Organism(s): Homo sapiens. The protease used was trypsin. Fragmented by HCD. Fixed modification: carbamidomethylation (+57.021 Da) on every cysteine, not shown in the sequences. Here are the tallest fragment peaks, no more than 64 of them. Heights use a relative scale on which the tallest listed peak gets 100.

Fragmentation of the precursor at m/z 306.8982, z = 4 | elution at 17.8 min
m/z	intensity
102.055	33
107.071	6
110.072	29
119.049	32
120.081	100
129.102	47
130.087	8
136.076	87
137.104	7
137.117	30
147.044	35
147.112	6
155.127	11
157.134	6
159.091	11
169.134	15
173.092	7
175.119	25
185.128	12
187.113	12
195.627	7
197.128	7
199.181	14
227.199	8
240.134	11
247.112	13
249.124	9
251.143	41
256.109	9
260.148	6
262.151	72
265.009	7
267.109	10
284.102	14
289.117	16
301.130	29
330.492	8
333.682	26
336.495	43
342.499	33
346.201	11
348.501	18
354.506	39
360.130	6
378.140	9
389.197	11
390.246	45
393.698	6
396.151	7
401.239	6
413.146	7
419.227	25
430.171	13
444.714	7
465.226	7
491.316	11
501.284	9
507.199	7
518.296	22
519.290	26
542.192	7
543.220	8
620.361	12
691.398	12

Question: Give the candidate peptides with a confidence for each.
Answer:
* YHEEFEKSR	99%

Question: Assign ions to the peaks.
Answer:
175.119,y1
262.151,y2
390.246,y3
195.627,y3(2+)
519.290,y4
260.148,y4(2+)
333.682,y5(2+)
354.506,y8(3+)
301.130,b2
430.171,b3
187.113,y3-17(2+)
251.143,y4-18(2+)
389.197,y6-18(2+)
267.109,HE internal
378.140,HEE-18 internal
396.151,HEE internal
543.220,HEEF internal
102.055,imm(E)
110.072,imm(H)
120.081,imm(F)
136.076,imm(Y)

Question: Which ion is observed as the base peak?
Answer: m/z 120.081, ion imm(F), the immonium ion of phenylalanine.